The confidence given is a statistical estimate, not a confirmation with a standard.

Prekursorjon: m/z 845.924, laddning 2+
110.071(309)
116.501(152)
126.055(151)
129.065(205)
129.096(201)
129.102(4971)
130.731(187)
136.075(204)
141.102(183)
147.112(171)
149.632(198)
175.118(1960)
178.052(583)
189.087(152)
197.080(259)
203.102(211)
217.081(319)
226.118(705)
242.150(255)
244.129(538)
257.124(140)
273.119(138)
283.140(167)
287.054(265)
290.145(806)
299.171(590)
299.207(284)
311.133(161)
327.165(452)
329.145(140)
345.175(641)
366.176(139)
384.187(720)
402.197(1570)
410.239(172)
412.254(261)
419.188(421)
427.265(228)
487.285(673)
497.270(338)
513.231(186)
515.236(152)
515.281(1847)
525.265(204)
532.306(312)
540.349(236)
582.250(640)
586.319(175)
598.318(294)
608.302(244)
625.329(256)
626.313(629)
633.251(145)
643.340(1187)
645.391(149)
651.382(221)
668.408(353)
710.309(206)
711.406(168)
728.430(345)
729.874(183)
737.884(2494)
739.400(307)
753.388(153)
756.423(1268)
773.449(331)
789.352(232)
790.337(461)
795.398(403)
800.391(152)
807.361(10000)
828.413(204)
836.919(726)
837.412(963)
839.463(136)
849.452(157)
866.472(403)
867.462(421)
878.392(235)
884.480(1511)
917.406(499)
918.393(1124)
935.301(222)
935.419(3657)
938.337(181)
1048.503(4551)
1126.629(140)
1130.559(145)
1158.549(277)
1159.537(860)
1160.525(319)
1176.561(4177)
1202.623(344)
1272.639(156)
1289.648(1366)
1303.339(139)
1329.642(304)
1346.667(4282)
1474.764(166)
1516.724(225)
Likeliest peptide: TDKGLQLQPQYEDR (confidence 99%)
Chemical formula: C72H115N21O26
Calculated mass: 1689.8322 Da
Share of listed intensity explained: 79%
Backbone bonds with an ion: 13 of 13
Neutral mass: 1689.833 Da
Stretches of unproven order: none
Ion assignments:
175.118 y1
290.145 y2
419.188 y3
582.250 y4
710.309 y5
807.361 y6
935.419 y7
1048.503 y8
1176.561 y9
1289.648 y10
1346.667 y11
1474.764 y12
737.884 y12^2
795.398 y13^2
217.081 b2
345.175 b3
402.197 b4
515.281 b5
643.340 b6
756.423 b7
884.480 b8
1516.724 b13
273.119 y2-17
789.352 y6-18
790.337 y6-17
917.406 y7-18
918.393 y7-17
1158.549 y9-18
1159.537 y9-17
1329.642 y11-17
327.165 b3-18
384.187 b4-18
497.270 b5-18
625.329 b6-18
626.313 b6-17
739.400 b7-17
866.472 b8-18
867.462 b8-17
189.087 a2
487.285 a5
728.430 a7
836.919 p-18^2
837.412 p-17^2
226.118 internal QP
242.150 internal LQ
244.129 internal DK
299.171 internal GLQ
299.207 internal KGL
412.254 internal GLQL
427.265 internal KGLQ
633.251 internal PQYED
136.075 Y immonium

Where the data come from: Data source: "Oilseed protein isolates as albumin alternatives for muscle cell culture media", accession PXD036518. Conditions of this sample: organism: Brassica napus; material: rapeseed protein isolate; extract: alkaline extraction, acid precipitation, soluble at pH 7.2, ultrafiltration 3 kDa. For digestion, trypsin was used. Note that the data were acquired on Orbitrap Exploris 480 with HCD fragmentation.